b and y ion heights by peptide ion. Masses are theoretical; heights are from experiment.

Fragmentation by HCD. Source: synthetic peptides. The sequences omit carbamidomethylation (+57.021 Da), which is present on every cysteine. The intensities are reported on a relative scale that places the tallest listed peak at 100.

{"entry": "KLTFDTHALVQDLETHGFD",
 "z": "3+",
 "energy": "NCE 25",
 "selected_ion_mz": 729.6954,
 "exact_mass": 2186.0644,
 "mass": [134.045,242.186,281.113,338.135,343.234,422.222,457.740,475.194,490.302,514.282,531.230,563.816,576.241,580.765,605.329,627.846,637.307,672.825,685.359,705.284,741.355,741.901,791.878,806.422,818.368,843.436,849.392,856.946,914.473,922.926,925.476,933.395,953.987,973.450,1027.521,1027.557,1029.992,1061.453,1126.625,1160.522,1273.606,1344.643],
 "intensity": [4,14,7,4,4,30,82,14,2,100,11,84,20,6,28,47,4,3,92,17,5,14,37,17,18,9,4,7,10,9,7,34,7,60,11,11,42,42,8,28,10,5],
 "ann": ["y1","b2","y2","y3","b3","b7++","b8++","y4","b4","b9++","y9++","b10++","y5","y10++","b5","b11++","y11++","y12++","b12++","y6","y13++","b13++","y14++","b14++","y7","b7","y15++","b15++","b8","y16++","b16++","y8","b17++","y17++","b18++","b9","y18++","y9","b10","y10","y11","y12"]}

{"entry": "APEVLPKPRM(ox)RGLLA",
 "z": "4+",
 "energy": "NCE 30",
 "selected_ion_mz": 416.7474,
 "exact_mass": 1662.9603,
 "mass": [169.097,203.139,298.140,385.566,397.208,416.745,416.750,423.260,456.283,465.271,499.297,525.645,529.319,531.648,577.845,634.387,683.921,748.443],
 "intensity": [6,3,5,10,5,2,2,4,3,38,6,4,6,96,100,40,72,52],
 "ann": ["b2","y2","b3","y10+++","b4","y7++","b8++","y11+++","y12+++","y8++","y13+++","b14+++","y9++","y14+++","y10++","y11++","y12++","y13++"]}

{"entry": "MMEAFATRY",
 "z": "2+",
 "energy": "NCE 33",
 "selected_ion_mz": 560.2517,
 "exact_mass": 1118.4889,
 "mass": [263.088,329.171,338.182,392.131,439.230,463.168,510.267,657.336,728.373,857.415,988.456],
 "intensity": [26,1,3,13,11,3,27,43,61,100,30],
 "ann": ["b2","y5++","y2","b3","y3","b4","y4","y5","y6","y7","y8"]}

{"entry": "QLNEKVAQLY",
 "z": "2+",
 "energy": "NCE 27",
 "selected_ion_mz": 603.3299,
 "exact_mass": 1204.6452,
 "mass": [182.081,242.150,295.165,356.193,392.222,423.224,456.251,485.235,494.261,512.793,593.329,613.330,712.399,721.424,783.436,850.467,911.495,964.510,1024.579,1077.594],
 "intensity": [100,37,94,3,8,8,22,9,5,18,3,4,11,17,48,15,54,70,13,9],
 "ann": ["y1","b2","y2","b3","b7++","y3","b8++","b4","y4","b9++","y5","b5","b6","y6","b7","y7","b8","y8","b9","y9"]}

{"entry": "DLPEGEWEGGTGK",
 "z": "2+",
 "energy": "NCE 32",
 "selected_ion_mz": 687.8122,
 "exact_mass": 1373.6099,
 "mass": [147.113,204.134,229.118,305.182,326.171,362.203,419.225,548.267,573.757,641.278,734.347,863.389,920.411,1049.453,1146.506],
 "intensity": [2,4,5,2,1,3,14,9,100,1,18,4,47,22,24],
 "ann": ["y1","y2","b2","y3","b3","y4","y5","y6","y11++","b6","y7","y8","y9","y10","y11"]}